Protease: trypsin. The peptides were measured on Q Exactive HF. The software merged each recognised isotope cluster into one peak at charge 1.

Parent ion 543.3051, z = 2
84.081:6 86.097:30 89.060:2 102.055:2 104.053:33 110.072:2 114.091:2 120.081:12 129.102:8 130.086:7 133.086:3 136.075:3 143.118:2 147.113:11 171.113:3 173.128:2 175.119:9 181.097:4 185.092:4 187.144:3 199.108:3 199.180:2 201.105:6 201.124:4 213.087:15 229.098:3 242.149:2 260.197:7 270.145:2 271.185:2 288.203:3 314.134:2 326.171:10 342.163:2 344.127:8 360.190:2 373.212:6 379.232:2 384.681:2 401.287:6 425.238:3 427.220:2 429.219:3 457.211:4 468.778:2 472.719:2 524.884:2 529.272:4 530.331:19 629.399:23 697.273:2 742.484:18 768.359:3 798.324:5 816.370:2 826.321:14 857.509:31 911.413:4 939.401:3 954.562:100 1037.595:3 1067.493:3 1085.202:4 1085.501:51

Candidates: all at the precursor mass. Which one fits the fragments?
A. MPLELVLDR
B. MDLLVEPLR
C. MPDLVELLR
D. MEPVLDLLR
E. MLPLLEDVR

MPDLVELLR (C).

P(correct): 99%
Fragment ions:
175.12,y1
288.20,y2
401.29,y3
530.33,y4
629.40,y5
742.48,y6
857.51,y7
954.56,y8
229.10,b2
344.13,b3
457.21,b4
468.78,y8-18^2
201.11,a2
429.22,a4
185.09,int PD-28
213.09,int PD
326.17,int PDL
425.24,int PDLV
86.10,Imm-L/I
102.06,Imm-E
104.05,Imm-M